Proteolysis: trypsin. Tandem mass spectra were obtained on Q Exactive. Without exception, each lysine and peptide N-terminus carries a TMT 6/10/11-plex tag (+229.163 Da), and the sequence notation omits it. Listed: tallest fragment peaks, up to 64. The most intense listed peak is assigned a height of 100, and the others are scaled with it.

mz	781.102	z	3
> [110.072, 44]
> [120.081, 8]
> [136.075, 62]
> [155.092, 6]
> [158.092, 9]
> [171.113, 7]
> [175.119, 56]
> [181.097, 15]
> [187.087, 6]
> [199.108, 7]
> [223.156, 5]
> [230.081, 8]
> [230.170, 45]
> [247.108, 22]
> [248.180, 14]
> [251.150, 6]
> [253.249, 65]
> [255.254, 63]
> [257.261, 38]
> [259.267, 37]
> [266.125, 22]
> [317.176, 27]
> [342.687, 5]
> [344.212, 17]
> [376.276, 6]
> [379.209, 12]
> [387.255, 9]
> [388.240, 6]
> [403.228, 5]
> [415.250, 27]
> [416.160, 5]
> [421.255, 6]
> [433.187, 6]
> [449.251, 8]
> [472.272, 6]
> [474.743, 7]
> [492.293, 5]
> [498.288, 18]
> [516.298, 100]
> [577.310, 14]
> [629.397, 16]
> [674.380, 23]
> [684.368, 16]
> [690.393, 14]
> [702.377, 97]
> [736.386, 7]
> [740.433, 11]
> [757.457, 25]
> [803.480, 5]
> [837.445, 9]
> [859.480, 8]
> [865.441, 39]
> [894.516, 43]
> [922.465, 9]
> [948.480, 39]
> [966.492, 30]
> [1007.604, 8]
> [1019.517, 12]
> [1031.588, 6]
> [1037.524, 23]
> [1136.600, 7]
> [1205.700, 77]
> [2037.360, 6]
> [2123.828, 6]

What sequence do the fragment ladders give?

The precursor ion at m/z 781.102 carries charge 3+, so its neutral mass is 2340.284 Da.

y ions: C-terminus first, starting mass water plus a proton (19.018):
y1 175.119: +156.101 = R
y3 403.228: +228.109 = possibly D + L/I, or E + V, or M + P
y5 629.397: +226.169 = possibly L/I + L/I
y6 757.457: +128.060 = Q
y7 894.516: +137.059 = H
y8 1007.604: +113.088 = L/I
y10 1205.700: +198.096 = possibly P + T
Gap between the last y ion and the whole peptide (MH+): 1135.59 = a gap, left open

b ladder from the N-terminus, baseline proton = 1.007:
b1 344.212: +343.205 = N with the terminal +229.16
b2 415.250: +71.038 = A
b3 516.298: +101.048 = T
b4 702.377: +186.079 = W
b5 865.441: +163.064 = Y
b6 966.492: +101.051 = T
b7 1037.524: +71.032 = A
b8 1136.600: +99.076 = V

From these steps alone: NATWYTAV<198.096>LHQ<226.169><228.109>R. L is written for L/I.

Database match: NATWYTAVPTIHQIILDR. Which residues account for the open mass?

Gap 198.096 -> PT (198.100)
Gap 226.169 -> II (226.168)
Gap 228.109 -> LD (228.111)
Calculated mass 2340.279 Da; observed 2340.284 Da.

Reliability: 99%
Assignments:
imm H: 110.072
imm Y: 136.075
y1-NH3: 158.092
int. AV: 171.113
y1: 175.119
int. PT-H2O: 181.097
int. PT: 199.108
int. IH-CO: 223.156
whole tag: 230.170
int. IH: 251.150
int. HQ: 266.125
b1: 344.212
int. IHQ: 379.209
a2: 387.255
y3: 403.228
b2: 415.250
int. PTIH: 449.251
int. IHQI: 492.293
b3-H2O: 498.288
b3: 516.298
int. PTIHQ: 577.310
y5: 629.397
a4: 674.380
b4-H2O: 684.368
int. PTIHQI: 690.393
b4: 702.377
y6-NH3: 740.433
y6: 757.457
a5: 837.445
b5: 865.441
y7: 894.516
b6-H2O: 948.480
b6: 966.492
y8: 1007.604
b7-H2O: 1019.517
b7: 1037.524
b8: 1136.600
y10: 1205.700